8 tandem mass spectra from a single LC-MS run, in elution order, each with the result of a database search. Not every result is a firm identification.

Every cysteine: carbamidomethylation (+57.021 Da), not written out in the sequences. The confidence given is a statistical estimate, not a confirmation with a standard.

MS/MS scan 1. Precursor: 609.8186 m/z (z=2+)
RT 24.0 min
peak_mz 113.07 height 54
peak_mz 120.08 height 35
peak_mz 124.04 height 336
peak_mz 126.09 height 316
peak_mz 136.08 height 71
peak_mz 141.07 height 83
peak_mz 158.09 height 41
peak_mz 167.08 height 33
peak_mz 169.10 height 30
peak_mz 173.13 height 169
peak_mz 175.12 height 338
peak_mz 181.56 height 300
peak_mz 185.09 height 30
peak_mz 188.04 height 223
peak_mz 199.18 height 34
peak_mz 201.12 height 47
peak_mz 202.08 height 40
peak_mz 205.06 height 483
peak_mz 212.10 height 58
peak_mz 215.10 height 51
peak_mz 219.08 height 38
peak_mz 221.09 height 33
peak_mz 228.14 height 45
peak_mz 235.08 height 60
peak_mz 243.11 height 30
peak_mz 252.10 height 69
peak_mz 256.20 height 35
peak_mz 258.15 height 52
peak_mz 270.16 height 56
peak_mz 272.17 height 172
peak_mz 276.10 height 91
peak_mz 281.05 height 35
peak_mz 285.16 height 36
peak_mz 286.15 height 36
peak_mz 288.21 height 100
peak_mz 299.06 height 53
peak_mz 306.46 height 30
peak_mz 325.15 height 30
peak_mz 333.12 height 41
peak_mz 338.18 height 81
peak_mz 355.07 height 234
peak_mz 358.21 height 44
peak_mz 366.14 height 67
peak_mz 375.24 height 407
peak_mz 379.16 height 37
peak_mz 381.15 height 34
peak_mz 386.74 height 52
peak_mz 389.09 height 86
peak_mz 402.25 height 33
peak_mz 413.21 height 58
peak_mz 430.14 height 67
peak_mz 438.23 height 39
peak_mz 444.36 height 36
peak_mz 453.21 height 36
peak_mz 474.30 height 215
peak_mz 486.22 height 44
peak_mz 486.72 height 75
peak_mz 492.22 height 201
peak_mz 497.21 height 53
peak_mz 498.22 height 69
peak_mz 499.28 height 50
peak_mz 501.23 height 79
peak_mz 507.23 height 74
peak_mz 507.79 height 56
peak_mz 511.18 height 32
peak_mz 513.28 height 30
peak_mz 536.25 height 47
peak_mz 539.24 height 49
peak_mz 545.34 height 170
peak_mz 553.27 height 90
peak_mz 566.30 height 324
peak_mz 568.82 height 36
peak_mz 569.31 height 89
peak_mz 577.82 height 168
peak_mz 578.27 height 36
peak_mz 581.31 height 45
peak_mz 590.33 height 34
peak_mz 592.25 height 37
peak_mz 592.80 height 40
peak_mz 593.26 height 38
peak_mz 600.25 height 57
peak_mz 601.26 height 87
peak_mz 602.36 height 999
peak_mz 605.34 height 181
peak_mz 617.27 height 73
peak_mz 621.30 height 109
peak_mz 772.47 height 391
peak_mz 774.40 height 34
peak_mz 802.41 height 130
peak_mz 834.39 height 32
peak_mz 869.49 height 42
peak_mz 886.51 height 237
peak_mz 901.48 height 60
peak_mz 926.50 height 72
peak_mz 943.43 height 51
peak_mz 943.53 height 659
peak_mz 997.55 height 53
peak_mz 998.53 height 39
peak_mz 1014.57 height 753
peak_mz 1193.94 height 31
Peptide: GM[Oxidation]AGNK[Acetyl]GAVSIR
Reliability: firm
Identified fragments:
imm(K(ac)-17) 126.09
b2-64 141.07
y1-17 158.09
internal SI-28 173.13
y1 175.12
internal SI 201.12
b2 205.06
b3-64 212.10
internal M[Oxidation]A 219.08
internal K[Acetyl]G 228.14
internal AGN 243.11
internal AVS 258.15
b3 276.10
internal NK[Acetyl] 285.16
y2 288.21
b4 333.12
y3-17 358.21
y3 375.24
y7^2 386.74
internal AGNK[Acetyl] 413.21
b5-17 430.14
y4 474.30
y10-17^2 499.28
y10^2 507.79
y5 545.34
b6-64 553.27
precursor-64^2 577.82
y11^2 581.31
b6-17 600.25
y6 602.36
b6 617.27
y7 772.47
y8-17 869.49
y8 886.51
y9-17 926.50
y9 943.53
y10-17 997.55
y10 1014.57

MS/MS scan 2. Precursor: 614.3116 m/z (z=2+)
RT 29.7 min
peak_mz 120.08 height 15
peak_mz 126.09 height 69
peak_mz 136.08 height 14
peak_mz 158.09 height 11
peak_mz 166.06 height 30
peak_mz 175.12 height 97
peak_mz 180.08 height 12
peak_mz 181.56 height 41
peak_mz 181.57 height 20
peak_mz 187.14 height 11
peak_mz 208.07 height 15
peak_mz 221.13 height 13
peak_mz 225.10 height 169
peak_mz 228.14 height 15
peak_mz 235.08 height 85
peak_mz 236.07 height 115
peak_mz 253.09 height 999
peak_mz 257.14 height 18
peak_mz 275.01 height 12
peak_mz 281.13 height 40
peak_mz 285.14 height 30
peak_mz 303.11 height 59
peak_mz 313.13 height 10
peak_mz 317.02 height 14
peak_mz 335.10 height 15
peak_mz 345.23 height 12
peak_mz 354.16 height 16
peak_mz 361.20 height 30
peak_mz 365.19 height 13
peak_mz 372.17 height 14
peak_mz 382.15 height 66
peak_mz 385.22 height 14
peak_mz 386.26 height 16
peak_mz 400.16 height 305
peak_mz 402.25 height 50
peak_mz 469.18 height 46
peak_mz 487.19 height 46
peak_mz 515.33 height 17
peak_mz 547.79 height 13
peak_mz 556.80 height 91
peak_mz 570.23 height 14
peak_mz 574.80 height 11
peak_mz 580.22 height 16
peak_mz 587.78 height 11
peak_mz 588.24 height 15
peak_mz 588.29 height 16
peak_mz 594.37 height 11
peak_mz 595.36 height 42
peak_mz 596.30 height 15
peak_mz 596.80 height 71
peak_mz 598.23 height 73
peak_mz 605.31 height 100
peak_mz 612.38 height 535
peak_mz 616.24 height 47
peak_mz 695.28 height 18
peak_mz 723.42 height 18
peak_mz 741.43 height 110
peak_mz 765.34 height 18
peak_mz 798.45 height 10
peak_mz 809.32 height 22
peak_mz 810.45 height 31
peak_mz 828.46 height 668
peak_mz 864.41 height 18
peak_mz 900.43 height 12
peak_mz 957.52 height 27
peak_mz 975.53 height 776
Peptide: DHFSEPLGK[Acetyl]R
Reliability: firm
Identified fragments:
imm(F) 120.08
imm(K(ac)-17) 126.09
y1-17 158.09
y1 175.12
a2 225.10
internal GK[Acetyl] 228.14
b2-18 235.08
b2 253.09
internal HF-28 257.14
internal HF 285.14
y2 345.23
a3 372.17
b3-18 382.15
y3-17 385.22
b3 400.16
y3 402.25
b4-18 469.18
b4 487.19
y4 515.33
y9-18^2 547.79
y9^2 556.80
a5 588.24
y5-17 595.36
b5-18 598.23
precursor-18^2 605.31
y5 612.38
b5 616.24
b6-18 695.28
y6-18 723.42
y6 741.43
y7-18 810.45
y7 828.46
y8-18 957.52
y8 975.53

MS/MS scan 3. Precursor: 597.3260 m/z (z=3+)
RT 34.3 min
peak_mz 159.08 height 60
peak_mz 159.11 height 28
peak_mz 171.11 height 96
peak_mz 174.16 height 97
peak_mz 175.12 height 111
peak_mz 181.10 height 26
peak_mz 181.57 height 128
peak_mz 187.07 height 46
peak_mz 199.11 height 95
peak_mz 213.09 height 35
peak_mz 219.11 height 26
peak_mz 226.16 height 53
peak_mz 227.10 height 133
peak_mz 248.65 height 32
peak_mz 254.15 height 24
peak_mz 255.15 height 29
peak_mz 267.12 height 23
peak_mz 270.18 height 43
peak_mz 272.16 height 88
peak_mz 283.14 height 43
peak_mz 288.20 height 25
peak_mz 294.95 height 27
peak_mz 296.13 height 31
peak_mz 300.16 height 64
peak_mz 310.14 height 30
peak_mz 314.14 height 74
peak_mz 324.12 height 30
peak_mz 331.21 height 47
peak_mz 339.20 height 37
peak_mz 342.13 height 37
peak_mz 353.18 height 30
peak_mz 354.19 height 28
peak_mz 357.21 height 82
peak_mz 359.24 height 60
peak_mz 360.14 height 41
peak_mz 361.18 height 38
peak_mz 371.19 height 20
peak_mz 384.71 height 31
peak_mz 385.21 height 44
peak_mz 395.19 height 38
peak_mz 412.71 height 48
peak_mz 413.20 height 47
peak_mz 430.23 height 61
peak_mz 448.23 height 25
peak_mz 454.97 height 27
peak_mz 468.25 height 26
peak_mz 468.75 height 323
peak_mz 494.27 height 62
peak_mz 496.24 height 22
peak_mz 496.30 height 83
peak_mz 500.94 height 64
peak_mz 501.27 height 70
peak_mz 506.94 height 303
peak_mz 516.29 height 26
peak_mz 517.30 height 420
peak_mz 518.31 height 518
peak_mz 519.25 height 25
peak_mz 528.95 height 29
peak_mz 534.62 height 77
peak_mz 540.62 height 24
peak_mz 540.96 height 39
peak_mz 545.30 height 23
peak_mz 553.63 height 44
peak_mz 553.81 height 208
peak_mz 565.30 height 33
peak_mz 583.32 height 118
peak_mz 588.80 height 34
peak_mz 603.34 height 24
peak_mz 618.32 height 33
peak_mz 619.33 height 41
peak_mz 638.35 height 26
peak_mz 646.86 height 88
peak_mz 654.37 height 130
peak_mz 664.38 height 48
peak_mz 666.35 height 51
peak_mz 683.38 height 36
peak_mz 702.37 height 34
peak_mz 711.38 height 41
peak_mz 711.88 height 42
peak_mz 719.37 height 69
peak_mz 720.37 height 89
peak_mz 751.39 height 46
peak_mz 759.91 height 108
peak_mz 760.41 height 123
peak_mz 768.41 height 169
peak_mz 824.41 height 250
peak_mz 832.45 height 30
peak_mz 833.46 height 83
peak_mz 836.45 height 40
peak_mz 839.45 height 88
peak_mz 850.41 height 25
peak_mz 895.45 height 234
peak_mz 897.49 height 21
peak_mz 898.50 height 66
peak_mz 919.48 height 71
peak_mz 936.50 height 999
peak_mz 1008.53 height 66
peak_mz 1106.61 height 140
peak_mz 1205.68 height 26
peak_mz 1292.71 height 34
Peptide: LGTPESVK[Acetyl]PANASHAIR
Reliability: firm
Identified fragments:
internal GT 159.08
b2 171.11
y1 175.12
internal TP-18 181.10
internal TP 199.11
internal PE 227.10
y4^2 248.65
b3-18 254.15
internal VK[Acetyl] 270.18
b3 272.16
internal PAN 283.14
y2 288.20
internal PES-18 296.13
internal PES 314.14
internal K[Acetyl]PA 339.20
internal SVK[Acetyl] 357.21
y3 359.24
y7^2 384.71
internal PESV 413.20
y9^2 468.75
y4 496.30
y14^3 506.94
y15^3 540.62
y15^3 M+1 540.96
y10-17^2 545.30
y10^2 553.81
y11^2 603.34
y12-17^2 638.35
y12^2 646.86
y6 654.37
b7-18 666.35
y13-18^2 702.37
y13^2 711.38
y13^2 M+1 711.88
y14^2 759.91
y14^2 M+1 760.41
y7 768.41
b8-18 836.45
y8 839.45
y9-17 919.48
y9 936.50
y10 1106.61
y11 1205.68
y12 1292.71

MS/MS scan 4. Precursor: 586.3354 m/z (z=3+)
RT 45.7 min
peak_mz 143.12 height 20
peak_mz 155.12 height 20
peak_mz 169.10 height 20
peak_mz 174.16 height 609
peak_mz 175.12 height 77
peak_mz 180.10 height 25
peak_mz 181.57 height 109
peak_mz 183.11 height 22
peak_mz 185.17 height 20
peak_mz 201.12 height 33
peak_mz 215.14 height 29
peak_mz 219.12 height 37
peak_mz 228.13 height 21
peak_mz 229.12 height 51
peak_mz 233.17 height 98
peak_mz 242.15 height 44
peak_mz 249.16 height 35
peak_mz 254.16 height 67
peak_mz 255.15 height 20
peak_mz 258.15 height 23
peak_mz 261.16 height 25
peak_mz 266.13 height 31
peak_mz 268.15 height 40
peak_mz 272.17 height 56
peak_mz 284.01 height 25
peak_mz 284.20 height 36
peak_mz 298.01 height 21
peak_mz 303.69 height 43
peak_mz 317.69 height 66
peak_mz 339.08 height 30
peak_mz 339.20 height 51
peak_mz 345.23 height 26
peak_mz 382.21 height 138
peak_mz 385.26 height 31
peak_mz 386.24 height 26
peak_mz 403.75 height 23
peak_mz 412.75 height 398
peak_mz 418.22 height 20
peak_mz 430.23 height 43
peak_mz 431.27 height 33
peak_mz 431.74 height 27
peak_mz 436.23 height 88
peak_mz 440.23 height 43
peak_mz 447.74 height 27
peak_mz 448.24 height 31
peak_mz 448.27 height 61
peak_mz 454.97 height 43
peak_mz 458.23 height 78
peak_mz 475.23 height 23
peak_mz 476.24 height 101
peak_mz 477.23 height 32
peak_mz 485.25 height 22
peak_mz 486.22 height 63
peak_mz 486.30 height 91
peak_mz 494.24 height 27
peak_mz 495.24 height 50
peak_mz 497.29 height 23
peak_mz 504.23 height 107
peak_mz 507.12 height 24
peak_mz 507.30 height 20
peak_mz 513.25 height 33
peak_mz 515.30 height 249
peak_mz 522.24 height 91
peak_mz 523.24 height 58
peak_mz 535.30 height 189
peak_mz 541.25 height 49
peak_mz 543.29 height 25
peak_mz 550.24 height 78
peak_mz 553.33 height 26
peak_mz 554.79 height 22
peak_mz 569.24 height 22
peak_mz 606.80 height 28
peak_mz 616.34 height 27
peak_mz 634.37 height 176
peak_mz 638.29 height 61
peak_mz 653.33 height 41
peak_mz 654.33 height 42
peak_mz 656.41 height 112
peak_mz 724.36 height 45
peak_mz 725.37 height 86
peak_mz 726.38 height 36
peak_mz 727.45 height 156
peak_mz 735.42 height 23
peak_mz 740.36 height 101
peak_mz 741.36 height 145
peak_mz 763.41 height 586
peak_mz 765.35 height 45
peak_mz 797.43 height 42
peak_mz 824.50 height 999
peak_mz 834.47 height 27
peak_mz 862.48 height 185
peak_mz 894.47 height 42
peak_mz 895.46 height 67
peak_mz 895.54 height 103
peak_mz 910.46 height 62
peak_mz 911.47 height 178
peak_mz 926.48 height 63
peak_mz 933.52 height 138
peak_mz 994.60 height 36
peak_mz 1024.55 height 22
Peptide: IKPEIDAKVEEMVKK
Reliability: tentative
Close rivals: IKPEIDKAVEEMVKK [speculative]
Identified fragments, taking the likeliest candidate:
y5^2 317.69
y6^2 382.21
y7^2 431.74
b8^2 448.27
y5 634.37
y6 763.41
b14-17^2 797.43
y7 862.48
b8 895.54
b9 994.60

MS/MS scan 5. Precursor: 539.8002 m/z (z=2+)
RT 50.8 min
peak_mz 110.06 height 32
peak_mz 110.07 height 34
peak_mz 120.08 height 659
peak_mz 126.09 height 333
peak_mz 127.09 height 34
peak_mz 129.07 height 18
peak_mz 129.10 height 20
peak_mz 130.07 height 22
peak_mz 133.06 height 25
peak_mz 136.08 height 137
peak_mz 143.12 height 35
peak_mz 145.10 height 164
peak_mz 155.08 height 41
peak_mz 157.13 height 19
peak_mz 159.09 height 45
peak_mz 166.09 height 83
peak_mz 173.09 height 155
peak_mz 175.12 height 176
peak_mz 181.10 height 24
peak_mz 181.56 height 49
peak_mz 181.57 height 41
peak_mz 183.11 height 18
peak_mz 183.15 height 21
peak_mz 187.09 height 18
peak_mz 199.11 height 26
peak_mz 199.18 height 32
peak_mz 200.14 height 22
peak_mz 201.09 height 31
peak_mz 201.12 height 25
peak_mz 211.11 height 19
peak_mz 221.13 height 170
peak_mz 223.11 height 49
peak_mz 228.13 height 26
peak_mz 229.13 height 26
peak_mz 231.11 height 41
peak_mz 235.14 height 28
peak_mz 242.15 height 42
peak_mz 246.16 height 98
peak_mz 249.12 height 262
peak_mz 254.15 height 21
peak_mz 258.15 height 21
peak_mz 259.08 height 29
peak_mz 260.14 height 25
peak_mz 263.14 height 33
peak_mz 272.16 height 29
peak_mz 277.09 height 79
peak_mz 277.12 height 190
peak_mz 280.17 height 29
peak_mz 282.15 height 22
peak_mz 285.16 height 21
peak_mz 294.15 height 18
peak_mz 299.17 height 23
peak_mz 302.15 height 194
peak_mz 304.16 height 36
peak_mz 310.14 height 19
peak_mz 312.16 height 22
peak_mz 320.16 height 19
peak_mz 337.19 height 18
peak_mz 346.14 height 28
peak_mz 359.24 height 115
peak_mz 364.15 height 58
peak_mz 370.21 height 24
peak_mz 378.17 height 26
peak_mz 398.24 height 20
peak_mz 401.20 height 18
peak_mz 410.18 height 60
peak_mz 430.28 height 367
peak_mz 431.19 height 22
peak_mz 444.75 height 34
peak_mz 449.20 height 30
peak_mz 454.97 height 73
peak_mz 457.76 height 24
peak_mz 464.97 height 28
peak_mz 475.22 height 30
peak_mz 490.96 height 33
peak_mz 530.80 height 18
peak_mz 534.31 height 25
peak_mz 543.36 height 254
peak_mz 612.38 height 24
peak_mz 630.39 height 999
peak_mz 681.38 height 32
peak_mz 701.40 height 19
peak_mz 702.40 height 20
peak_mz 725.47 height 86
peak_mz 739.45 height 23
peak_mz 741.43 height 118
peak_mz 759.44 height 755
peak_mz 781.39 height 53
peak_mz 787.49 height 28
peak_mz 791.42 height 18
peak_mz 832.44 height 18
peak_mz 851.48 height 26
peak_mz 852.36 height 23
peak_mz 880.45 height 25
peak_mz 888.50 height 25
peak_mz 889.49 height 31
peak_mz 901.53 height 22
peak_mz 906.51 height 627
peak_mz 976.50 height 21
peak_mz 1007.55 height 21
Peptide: ATFESLAIAR
Reliability: firm
Identified fragments:
imm(F) 120.08
a2 145.10
b2-18 155.08
b2 173.09
y1 175.12
internal SL-18 183.11
internal SL 201.12
internal TF-28 221.13
y2-17 229.13
internal TF-18 231.11
y2 246.16
internal TF 249.12
internal SLA-18 254.15
internal SLA 272.16
internal FE 277.12
b3-18 302.15
b3 320.16
internal FES-18 346.14
y3 359.24
internal FES 364.15
internal TFE 378.17
internal ESLA 401.20
y4 430.28
b4-18 431.19
y8-18^2 444.75
b4 449.20
precursor-18^2 530.80
y5 543.36
y6-18 612.38
y6 630.39
y7-18 741.43
y7 759.44
y8-18 888.50
y8 906.51
y9 1007.55

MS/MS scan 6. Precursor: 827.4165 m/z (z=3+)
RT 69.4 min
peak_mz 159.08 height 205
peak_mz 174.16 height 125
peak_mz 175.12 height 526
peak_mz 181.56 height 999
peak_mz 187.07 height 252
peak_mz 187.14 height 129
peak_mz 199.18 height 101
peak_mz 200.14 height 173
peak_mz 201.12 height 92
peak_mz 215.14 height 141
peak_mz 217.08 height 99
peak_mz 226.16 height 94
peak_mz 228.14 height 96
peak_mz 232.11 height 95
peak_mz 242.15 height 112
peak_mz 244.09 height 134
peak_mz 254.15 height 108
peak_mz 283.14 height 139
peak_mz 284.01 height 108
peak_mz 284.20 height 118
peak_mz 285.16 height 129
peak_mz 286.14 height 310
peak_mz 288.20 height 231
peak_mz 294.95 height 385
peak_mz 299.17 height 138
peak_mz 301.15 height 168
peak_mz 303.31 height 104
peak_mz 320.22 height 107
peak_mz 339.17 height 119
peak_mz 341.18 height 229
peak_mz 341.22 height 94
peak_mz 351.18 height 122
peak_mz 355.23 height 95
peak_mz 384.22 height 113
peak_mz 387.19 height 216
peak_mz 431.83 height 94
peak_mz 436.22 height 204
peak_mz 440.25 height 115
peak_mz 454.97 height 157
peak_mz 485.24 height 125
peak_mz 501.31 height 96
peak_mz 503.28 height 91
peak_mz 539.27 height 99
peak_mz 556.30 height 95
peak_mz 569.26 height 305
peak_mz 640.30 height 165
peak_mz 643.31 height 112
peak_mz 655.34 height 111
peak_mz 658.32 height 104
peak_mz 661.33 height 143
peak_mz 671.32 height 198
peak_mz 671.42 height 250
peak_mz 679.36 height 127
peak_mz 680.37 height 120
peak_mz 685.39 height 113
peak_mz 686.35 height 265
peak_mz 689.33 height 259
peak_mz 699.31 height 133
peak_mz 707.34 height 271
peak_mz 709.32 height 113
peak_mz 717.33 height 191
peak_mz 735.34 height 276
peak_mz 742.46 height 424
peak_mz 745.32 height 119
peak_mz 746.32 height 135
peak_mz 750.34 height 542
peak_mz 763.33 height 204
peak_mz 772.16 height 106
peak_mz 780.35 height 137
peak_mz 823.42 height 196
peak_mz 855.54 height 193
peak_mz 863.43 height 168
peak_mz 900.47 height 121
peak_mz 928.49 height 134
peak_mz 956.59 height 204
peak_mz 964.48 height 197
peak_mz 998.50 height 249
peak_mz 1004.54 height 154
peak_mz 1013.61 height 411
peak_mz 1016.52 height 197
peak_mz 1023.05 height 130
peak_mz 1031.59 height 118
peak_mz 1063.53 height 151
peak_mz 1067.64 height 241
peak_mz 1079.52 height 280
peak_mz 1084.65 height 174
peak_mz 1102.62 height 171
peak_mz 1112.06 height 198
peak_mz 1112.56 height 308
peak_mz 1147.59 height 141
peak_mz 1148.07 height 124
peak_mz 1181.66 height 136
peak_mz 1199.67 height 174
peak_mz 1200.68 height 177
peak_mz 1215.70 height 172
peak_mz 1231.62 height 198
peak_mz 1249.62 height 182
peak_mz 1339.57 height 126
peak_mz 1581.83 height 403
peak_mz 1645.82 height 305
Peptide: ADAGGLVNHPWLK[Acetyl]DTLGM[Oxidation]EEIR
Reliability: firm
Identified fragments:
a2 159.08
y1 175.12
b2 187.07
internal GGL 228.14
internal DAG 244.09
y2 288.20
internal AGGL 299.17
internal VNH 351.18
internal GLVN 384.22
internal K[Acetyl]DT 387.19
b6 485.24
y6-64 686.35
y6 750.34
y13^2 823.42
y7 863.43
y8-64 900.47
y8 964.48
y16^2 998.50
y9 1079.52
y19^2 1112.06
y19^2 M+1 1112.56
y20^2 1147.59
b12 1231.62
y10 1249.62
y13-64 1581.83
y13 1645.82

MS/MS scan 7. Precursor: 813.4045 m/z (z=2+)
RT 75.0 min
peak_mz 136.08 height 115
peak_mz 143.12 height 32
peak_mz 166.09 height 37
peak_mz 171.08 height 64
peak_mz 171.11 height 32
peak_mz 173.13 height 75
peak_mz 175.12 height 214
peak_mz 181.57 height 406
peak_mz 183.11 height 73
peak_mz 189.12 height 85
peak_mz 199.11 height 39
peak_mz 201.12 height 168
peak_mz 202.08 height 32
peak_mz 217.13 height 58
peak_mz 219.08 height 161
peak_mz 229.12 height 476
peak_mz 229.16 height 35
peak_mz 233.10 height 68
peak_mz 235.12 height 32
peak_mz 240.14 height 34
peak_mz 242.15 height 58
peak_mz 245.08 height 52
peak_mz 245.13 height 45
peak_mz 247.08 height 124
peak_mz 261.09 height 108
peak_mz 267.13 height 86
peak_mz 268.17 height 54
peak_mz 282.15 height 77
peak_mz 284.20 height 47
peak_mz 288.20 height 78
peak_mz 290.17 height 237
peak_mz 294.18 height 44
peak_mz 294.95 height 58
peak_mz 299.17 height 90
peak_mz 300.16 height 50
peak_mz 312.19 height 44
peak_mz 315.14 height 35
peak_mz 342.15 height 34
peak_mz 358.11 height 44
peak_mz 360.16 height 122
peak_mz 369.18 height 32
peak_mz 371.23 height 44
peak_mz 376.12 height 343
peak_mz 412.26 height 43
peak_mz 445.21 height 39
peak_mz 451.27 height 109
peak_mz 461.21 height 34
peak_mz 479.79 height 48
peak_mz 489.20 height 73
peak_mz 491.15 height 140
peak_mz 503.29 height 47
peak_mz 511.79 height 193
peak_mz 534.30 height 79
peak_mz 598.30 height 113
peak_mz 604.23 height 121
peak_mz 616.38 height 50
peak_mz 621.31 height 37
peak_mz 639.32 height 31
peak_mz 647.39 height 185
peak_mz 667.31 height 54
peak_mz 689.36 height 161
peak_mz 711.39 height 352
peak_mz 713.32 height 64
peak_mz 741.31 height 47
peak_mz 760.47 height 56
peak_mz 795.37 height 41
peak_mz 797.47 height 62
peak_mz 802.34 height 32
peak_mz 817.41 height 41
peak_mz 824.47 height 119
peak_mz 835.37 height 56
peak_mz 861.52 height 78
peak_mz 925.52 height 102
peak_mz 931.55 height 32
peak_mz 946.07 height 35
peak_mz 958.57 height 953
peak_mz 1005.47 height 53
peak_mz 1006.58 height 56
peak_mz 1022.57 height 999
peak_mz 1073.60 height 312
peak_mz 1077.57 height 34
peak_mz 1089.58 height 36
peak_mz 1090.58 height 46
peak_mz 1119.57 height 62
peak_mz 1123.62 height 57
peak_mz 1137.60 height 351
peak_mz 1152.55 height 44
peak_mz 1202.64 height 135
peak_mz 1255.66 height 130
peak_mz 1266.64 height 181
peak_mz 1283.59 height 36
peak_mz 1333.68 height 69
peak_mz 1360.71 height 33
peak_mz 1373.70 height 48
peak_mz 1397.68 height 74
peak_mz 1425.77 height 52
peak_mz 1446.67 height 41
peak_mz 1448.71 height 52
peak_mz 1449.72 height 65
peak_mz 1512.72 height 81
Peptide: IDMEDPTIIM[Oxidation]YIR
Reliability: firm
Identified fragments:
imm(Y) 136.08
y1 175.12
a2 201.12
b2 229.12
y2 288.20
internal PTI-18 294.18
internal PTI 312.19
b3-18 342.15
internal DME-18 358.11
b3 360.16
internal DME 376.12
y3 451.27
a4 461.21
y8-64^2 479.79
b4 489.20
internal DMED 491.15
y8^2 511.79
y4-64 534.30
y4 598.30
b5 604.23
y5-64 647.39
y5 711.39
y6-64 760.47
b7 802.34
y6 824.47
y7-64 861.52
y7 925.52
y8-64 958.57
y8 1022.57
y9-64 1073.60
y9 1137.60
y10-64 1202.64
y10 1266.64
y11-64 1333.68
y11 1397.68
y12-64 1448.71
y12-64 M+1 1449.72
y12 1512.72

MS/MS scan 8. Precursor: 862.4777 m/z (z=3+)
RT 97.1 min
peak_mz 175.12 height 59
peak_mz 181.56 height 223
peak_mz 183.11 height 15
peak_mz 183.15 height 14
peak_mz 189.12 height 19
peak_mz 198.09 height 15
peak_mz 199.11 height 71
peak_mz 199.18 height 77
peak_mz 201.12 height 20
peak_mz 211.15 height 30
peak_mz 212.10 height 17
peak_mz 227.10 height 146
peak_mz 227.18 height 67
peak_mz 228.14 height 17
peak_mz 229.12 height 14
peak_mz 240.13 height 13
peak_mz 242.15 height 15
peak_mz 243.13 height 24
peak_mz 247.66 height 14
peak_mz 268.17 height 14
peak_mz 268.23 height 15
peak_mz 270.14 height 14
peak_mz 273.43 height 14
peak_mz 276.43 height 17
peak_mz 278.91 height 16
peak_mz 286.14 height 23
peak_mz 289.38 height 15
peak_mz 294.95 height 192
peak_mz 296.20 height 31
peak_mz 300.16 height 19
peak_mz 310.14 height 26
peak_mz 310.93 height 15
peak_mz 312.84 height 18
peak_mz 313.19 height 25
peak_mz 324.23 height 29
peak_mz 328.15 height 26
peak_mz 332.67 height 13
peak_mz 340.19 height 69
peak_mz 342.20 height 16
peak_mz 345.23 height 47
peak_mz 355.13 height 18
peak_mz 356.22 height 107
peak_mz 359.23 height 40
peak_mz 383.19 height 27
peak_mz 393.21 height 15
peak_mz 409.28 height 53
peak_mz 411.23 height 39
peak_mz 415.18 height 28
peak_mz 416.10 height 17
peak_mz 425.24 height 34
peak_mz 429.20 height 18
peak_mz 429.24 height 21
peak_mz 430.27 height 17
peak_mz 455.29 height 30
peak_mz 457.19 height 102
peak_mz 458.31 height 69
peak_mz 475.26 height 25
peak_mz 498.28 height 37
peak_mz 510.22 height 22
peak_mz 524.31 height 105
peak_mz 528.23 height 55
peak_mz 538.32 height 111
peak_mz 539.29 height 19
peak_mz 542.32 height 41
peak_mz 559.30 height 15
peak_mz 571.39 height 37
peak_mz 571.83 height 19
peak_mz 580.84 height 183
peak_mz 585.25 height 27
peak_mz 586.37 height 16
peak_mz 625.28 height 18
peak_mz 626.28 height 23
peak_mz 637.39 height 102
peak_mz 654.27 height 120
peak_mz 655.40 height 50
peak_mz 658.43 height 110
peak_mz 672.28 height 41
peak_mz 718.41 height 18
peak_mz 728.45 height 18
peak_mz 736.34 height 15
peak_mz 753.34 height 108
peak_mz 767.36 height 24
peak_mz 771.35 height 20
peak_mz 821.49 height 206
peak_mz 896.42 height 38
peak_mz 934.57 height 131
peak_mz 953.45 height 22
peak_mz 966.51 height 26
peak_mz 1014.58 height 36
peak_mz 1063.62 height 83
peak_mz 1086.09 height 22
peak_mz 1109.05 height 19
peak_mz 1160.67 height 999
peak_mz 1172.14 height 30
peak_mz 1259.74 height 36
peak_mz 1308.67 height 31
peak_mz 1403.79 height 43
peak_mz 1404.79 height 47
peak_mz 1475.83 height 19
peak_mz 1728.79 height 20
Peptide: ILEVSIPTEEAGSVPEIYSLLK[Acetyl]R
Reliability: firm
Identified fragments:
y1 175.12
internal SI-18 183.11
internal IP-28 183.15
internal PT 199.11
a2 199.18
internal SI 201.12
internal IP 211.15
internal PE 227.10
b2 227.18
internal EV 229.12
internal LE 243.13
internal PTE-18 310.14
internal PTE 328.15
internal PEI 340.19
internal LEV 342.20
y2 345.23
b3 356.22
internal LEVS 429.24
b4 455.29
internal PTEE 457.19
y3 458.31
b5-18 524.31
internal PTEEA 528.23
b5 542.32
y4 571.39
y9-18^2 571.83
y9^2 580.84
internal PTEEAG 585.25
b6-18 637.39
b6 655.40
y5 658.43
y6 821.49
y7 934.57
y8 1063.62
y9 1160.67
y10 1259.74
b13-18 1308.67
y12 1403.79
y12 M+1 1404.79

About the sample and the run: Species of origin: Saccharomyces cerevisiae. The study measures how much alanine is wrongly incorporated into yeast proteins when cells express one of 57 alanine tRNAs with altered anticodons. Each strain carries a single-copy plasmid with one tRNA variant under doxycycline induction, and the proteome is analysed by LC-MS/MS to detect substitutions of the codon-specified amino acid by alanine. Conditions of this sample: material: cells; medium: medium lacking leucine and uracil. Protein digestion was performed with trypsin. Instrument used: Orbitrap Eclipse. Fragmentation used: HCD.